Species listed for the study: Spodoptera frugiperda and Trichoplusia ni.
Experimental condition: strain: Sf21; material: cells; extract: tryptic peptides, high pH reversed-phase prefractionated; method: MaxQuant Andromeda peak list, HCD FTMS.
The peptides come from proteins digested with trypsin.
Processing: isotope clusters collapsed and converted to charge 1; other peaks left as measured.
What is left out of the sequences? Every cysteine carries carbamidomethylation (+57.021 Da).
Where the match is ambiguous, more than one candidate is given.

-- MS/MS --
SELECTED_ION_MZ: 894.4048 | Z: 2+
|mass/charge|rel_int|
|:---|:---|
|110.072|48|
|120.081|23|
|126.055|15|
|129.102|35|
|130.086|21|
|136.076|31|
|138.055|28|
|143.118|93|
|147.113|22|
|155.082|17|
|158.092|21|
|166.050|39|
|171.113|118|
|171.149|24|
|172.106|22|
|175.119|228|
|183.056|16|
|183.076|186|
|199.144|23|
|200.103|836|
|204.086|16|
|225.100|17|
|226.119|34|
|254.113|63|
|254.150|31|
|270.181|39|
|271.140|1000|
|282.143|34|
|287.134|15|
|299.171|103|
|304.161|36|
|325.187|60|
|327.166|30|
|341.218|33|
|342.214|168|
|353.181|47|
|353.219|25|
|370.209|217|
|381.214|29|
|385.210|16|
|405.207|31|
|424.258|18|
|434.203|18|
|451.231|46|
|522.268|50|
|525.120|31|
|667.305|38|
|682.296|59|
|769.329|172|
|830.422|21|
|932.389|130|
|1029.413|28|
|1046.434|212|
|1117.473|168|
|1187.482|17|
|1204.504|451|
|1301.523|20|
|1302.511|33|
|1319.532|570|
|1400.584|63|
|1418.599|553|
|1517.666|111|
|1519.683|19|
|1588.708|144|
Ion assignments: 175.119 [y1 +R], 304.161 [y2 +E], 451.231 [y3 +F], 522.268 [y4 +A], 682.296 [y5 +C], 769.329 [y6 +S], 932.389 [y7 +Y], 1046.434 [y8 +N], 1117.473 [y9 +A], 1204.504 [y10 +S], 1319.532 [y11 +D], 1418.599 [y12 +V], 1517.666 [y13 +V], 1588.708 [y14 +A], 200.103 [b2 +AQ], 271.140 [b3 +A], 370.209 [b4 +V], 158.092 [y1-17], 287.134 [y2-17], 434.203 [y3-17], 1029.413 [y8-17], 1187.482 [y10-17], 1301.523 [y11-18], 1302.511 [y11-17], 1400.584 [y12-18], 183.076 [b2-17], 254.113 [b3-17], 353.181 [b4-17], 172.106 [a2], 342.214 [a4], 143.118 [int AV-28], 171.113 [int AV], 171.149 [int VV-28], 199.144 [int VV], 270.181 [int AVV], 299.171 [int QAV], 385.210 [int AVVD], 120.081 [imm F], 136.076 [imm Y]
Leading candidate: AQAVVDSANYSCAFER
Estimated confidence: 0.99
Calculated monoisotopic mass: 1786.7944 Da; Mass error: +0.3 ppm; Bond coverage: 14 of 15; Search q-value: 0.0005; Observed mass: 1786.795 Da; Residues the ladder does not order: A1-Q2